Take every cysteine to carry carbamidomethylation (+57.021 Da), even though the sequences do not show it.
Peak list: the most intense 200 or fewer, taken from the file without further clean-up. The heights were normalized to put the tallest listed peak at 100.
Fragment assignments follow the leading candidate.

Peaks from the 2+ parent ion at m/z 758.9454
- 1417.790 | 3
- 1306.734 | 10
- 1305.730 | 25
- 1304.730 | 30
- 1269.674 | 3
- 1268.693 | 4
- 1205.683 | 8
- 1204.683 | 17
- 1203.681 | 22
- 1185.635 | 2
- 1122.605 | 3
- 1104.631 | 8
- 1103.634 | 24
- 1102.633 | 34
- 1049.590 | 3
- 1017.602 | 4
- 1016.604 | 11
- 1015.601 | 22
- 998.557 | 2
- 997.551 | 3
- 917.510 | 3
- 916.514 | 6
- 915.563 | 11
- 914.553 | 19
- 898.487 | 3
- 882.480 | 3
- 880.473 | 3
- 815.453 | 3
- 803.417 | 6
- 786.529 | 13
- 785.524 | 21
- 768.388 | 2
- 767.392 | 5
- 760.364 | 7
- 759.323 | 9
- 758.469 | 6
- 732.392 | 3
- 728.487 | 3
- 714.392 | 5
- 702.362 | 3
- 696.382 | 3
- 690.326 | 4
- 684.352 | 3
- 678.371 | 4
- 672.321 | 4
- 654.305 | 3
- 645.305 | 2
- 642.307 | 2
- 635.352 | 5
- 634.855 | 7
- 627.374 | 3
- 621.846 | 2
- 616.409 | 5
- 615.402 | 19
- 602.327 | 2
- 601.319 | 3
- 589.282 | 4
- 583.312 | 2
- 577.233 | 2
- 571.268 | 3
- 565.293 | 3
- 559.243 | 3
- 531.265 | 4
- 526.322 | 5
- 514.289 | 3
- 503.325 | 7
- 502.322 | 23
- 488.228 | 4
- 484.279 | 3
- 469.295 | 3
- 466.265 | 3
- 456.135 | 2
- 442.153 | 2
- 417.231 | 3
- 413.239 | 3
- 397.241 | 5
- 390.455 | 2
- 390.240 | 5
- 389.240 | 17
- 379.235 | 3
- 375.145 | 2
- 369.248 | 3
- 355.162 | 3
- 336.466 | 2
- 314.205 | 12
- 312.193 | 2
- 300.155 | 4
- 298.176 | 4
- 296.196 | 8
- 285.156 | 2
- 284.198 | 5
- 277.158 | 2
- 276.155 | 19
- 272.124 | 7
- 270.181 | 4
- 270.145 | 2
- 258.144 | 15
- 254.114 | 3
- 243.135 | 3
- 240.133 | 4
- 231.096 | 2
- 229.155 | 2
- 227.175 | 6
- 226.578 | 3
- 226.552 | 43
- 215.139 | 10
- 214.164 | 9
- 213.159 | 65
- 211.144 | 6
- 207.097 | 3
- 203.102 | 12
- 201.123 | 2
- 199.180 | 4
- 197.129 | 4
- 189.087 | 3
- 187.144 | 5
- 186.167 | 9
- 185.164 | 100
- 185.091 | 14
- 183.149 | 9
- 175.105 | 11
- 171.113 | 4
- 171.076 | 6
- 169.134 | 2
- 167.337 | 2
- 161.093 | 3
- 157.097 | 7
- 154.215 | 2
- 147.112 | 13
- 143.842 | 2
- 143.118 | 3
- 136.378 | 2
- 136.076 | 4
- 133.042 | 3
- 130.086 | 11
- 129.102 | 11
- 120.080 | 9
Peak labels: {"129.102": "y1-H2O", "130.086": "y1-NH3", "143.118": "int(GI-CO)", "147.112": "y1", "161.093": "int(TS-CO)", "171.076": "int(TS-H2O)", "171.113": "int(GI)", "185.091": "int(TT-H2O)", "185.164": "a2", "186.167": "a2 iso1", "187.144": "int(LT-CO)", "189.087": "int(TS)", "197.129": "int(LT-H2O)", "199.180": "int(II-CO)", "203.102": "int(TT)", "213.159": "b2", "214.164": "b2 iso1", "215.139": "int(LT)", "227.175": "int(II)", "231.096": "int(TE)", "243.135": "int(IE)", "258.144": "y2-H2O", "276.155": "y2", "277.158": "y2 iso1", "284.198": "int(GII)", "296.196": "b3-H2O", "300.155": "int(EGI)", "314.205": "b3", "389.240": "y3", "390.240": "y3 iso1", "397.241": "b4-H2O", "413.239": "int(EGII)", "484.279": "b5-H2O", "502.322": "y4", "503.325": "y4 iso1", "615.402": "y5", "616.409": "y5 iso1", "728.487": "y6", "914.553": "y8", "915.563": "y8 iso1", "997.551": "b10-H2O", "998.557": "b10-H2O iso1", "1015.601": "y9", "1016.604": "y9 iso1", "1017.602": "y9 iso2", "1102.633": "y10", "1103.634": "y10 iso1", "1104.631": "y10 iso2", "1203.681": "y11", "1204.683": "y11 iso1", "1205.683": "y11 iso2", "1304.730": "y12", "1305.730": "y12 iso1", "1306.734": "y12 iso2"}
Best candidate: VLTTSTEGIILIEK, high, 99%
Modifications: none
Elemental formula: C68H121N15O23
Theoretical neutral mass: 1515.8760 Da
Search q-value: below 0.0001
Taxon: Fervidobacterium pennivorans
Precursor neutral mass: 1515.876 Da
Order taken from the database: V1-L2, E7-G8

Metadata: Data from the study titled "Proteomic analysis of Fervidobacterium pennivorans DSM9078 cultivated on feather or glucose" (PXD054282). Source organism: Fervidobacterium pennivorans DSM 9078. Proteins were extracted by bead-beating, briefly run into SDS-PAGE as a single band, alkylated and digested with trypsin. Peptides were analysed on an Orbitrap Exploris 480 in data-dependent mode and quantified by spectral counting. Sample details: strain: DSM 9078; genome: CP003260. Protease: trypsin. Measured on Orbitrap Exploris 480.